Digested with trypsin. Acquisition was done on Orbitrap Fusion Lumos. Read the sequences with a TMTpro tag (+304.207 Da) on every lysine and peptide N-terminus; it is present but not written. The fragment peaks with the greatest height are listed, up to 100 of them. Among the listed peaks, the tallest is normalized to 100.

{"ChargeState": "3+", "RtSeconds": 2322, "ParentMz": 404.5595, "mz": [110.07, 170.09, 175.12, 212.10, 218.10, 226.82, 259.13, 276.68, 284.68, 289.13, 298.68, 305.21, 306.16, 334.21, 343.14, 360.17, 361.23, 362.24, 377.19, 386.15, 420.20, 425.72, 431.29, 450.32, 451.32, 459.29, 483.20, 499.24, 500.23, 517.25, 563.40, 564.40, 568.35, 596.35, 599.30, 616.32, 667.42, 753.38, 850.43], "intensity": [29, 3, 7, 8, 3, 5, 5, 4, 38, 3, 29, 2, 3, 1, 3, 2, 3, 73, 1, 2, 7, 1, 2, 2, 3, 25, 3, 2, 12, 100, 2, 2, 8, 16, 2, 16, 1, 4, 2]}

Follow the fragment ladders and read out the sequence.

Given a precursor m/z of 404.5595 and a charge of 3+, the neutral mass equals 1210.657 Da.

We read the y series from the C-terminus, starting from water plus a proton (19.018):
y1 175.12: +156.10 = R
y2 306.16: +131.04 = M
y3 420.20: +114.04 = N
y4 517.25: +97.05 = P
y5 616.32: +99.07 = V
y6 753.38: +137.06 = H
y7 850.43: +97.05 = P
From: last y ion; to: whole peptide (MH+); difference: 361.23 = G with the terminal +304.21

The b series is read from the N-terminus and starts from a proton (1.007):
b1 362.24: +361.23 = G with the terminal +304.21
b2 459.29: +97.05 = P
b3 596.35: +137.06 = H

Result: GPHVPNMR, 1210.657 Da (calculated).

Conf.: confident, 99%
Identified fragments:
110.07 immonium H
175.12 y1
212.10 int PN
259.13 y4^2
289.13 y2-NH3
298.68 b3^2
305.21 whole tag
306.16 y2
343.14 int PNM
362.24 b1
377.19 y6^2
420.20 y3
425.72 y7^2
431.29 a2
459.29 b2
499.24 y4-H2O
500.23 y4-NH3
517.25 y4
568.35 a3
596.35 b3
599.30 y5-NH3
616.32 y5
753.38 y6
850.43 y7